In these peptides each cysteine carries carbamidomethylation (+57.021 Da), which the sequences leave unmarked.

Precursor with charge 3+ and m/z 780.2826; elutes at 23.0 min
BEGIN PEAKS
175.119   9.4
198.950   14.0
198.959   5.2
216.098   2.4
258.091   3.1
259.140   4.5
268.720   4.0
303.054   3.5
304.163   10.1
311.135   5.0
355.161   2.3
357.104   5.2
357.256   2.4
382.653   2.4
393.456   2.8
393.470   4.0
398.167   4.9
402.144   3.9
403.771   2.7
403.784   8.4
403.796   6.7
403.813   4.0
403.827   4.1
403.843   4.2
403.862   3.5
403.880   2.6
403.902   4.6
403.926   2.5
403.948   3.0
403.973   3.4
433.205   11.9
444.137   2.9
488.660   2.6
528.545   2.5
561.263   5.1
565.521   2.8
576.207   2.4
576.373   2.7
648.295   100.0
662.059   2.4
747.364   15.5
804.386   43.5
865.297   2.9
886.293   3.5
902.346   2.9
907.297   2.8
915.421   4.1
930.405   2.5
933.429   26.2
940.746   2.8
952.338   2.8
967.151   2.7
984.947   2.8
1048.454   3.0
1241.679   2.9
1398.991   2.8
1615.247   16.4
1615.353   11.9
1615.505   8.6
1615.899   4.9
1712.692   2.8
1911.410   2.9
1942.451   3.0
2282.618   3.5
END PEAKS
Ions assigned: 175.119 = y1; 304.163 = y2; 433.205 = y3; 561.263 = y4; 648.295 = y5; 747.364 = y6; 804.386 = y7; 933.429 = y8; 1048.454 = y9; 402.144 = b4; 576.207 = b6; 865.297 = b9; 952.338 = b10; 915.421 = y8-H2O; 216.098 = int. SQ; 258.091 = int. PC
Interpretation: SGPCSSSSDSDS[Phospho]GDEGVSQEER - 80% / SGPCSSSSDS[Phospho]DSGDEGVSQEER - 15%
Species: Homo sapiens | Neutral mass: 2337.826 Da

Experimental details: Species sampled: Homo sapiens. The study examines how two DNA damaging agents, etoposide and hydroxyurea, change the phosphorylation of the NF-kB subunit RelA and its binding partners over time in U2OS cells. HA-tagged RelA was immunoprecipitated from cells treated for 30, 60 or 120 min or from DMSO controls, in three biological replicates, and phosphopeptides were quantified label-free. Conditions of this sample: strain: U2OS expressing HA-RelA; material: HA-RelA immunoprecipitate from cell lysate; genotype: stable HA-RelA expression; extract: TiO2 phosphopeptide enrichment; medium: DMEM with 10% fetal bovine serum. Proteins were cut into peptides with trypsin. Acquisition: CID on Q Exactive HF.